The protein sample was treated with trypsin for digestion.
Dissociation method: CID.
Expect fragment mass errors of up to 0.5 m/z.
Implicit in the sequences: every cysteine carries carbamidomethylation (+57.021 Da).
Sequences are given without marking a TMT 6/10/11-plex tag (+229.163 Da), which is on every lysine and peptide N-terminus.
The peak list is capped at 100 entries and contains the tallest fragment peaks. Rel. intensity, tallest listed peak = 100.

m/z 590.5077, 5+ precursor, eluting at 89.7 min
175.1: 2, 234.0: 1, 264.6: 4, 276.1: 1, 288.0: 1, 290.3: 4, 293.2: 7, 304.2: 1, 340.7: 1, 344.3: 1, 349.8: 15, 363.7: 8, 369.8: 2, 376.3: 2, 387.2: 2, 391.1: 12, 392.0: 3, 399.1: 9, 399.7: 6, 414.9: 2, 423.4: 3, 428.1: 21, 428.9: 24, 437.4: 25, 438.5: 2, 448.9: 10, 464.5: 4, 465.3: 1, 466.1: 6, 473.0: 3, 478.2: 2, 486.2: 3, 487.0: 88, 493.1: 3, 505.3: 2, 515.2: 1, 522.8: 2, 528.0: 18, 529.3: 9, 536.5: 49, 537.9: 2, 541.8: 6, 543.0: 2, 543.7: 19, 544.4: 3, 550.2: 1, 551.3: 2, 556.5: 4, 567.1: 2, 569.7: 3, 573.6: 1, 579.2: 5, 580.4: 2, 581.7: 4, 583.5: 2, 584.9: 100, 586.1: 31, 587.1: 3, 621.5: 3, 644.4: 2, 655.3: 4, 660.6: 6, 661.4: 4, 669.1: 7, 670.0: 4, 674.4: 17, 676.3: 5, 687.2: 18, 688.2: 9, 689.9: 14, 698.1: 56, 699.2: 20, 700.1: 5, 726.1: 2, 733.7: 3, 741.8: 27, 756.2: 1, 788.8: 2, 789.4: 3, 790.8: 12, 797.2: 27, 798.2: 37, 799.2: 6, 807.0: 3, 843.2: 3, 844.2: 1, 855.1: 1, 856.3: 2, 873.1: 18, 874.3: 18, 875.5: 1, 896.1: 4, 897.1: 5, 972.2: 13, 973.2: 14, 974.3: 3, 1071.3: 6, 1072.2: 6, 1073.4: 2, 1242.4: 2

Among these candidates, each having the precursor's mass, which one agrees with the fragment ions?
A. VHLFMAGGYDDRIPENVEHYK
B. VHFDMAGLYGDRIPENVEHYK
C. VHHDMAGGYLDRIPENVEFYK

A: VHLFMAGGYDDRIPENVEHYK. b and y ions matched: 24 for A, 13 for B and 12 for C.

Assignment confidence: 0.95
Annotation: 376.3 = y1 | 676.3 = y3 | 543.7 = y11+++ | 674.4 = y15+++ | 698.1 = y16+++ | 741.8 = y17+++ | 790.8 = y18+++ | 290.3 = b3++ | 363.7 = b4++